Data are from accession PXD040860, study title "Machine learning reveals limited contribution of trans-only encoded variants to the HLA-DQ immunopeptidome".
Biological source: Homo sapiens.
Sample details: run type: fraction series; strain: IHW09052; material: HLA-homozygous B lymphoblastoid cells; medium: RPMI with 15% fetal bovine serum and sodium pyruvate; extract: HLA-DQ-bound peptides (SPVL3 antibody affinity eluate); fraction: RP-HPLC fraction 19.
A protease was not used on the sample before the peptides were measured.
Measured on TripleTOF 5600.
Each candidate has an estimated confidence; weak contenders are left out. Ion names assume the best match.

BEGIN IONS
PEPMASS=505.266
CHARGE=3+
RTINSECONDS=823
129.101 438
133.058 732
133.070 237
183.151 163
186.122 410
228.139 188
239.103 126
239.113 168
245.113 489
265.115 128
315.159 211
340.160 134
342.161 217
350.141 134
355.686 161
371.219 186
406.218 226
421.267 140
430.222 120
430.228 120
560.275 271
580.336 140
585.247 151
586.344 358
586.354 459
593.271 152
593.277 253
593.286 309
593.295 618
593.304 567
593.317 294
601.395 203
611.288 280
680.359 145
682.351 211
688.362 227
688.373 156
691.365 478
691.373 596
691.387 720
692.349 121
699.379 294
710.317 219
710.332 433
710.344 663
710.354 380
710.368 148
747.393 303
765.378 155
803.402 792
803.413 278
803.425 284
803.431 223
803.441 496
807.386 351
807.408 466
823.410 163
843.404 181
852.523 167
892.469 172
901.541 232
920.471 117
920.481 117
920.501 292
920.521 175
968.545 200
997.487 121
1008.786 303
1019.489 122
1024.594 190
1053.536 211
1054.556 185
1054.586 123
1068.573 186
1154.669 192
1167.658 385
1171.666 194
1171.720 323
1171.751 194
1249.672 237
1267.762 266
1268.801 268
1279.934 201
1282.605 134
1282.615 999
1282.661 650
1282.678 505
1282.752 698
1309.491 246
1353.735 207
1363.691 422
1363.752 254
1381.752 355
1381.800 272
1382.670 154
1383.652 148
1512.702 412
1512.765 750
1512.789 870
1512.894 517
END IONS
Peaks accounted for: 747.393 y7; 430.228 b4; 680.359 b6; 1054.556 b10; 1167.658 b11; 1282.661 b12; 1381.752 b13; 691.373 b13²⁺; 682.351 b13-H2O²⁺; 1353.735 a13
Sequence: VDSKLHSISSIDVN (high)
Modifications: none
Formula: C64H108N18O24
Cleavages seen: 7 of 13
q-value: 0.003
Taxon: Homo sapiens
Measured neutral mass: 1512.776 Da
Order taken from the database: V1-K4, L5-H6, I8-S10